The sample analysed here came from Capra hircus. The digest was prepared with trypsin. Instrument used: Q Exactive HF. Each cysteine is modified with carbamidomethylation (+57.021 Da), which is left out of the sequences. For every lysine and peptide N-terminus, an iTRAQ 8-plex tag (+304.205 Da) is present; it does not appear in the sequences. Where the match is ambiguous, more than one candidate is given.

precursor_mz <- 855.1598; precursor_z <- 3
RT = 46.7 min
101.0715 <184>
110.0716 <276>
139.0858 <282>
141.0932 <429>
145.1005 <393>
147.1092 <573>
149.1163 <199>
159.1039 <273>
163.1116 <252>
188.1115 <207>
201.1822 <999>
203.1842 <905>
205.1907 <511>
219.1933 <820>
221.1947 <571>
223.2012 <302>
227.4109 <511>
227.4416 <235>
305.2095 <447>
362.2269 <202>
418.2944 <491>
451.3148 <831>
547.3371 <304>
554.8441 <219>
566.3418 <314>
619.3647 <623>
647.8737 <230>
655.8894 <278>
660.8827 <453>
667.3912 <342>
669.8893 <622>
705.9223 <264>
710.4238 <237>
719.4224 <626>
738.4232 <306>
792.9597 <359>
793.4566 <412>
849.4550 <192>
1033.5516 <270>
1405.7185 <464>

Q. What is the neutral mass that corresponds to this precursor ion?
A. Mass (neutral) 2562.458 Da, computed as (m/z − 1.00728) × 3.

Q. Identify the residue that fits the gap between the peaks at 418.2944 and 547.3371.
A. The spacing comes out at 129.0427. That corresponds to glutamate (E), residue mass 129.0426.

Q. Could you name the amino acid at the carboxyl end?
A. The residue is lysine (K).

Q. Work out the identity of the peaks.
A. 451.3148 = y1, 719.4224 = b7(2+), 619.3647 = b5(2+), 669.8893 = b6(2+), 418.2944 = b1, 660.8827 = b6-H2O(2+), 305.2095 = whole tag, 793.4566 = b8(2+) isotope, 792.9597 = b8(2+), 667.3912 = y3, 566.3418 = y2, 738.4232 = y4, 547.3371 = b2, 710.4238 = b7-H2O(2+), 554.8441 = b4(2+), 849.4550 = y5-NH3, 101.0715 = immonium Q

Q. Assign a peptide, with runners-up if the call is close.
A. LEKEETVFLQATDK - high

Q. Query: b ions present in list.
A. b1, b2, b4, b5, b6, b7 and b8.

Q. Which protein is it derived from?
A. C1q domain-containing protein (A0A8C2SE88), residues 302 to 315; it is shared, with other genes numbering 2.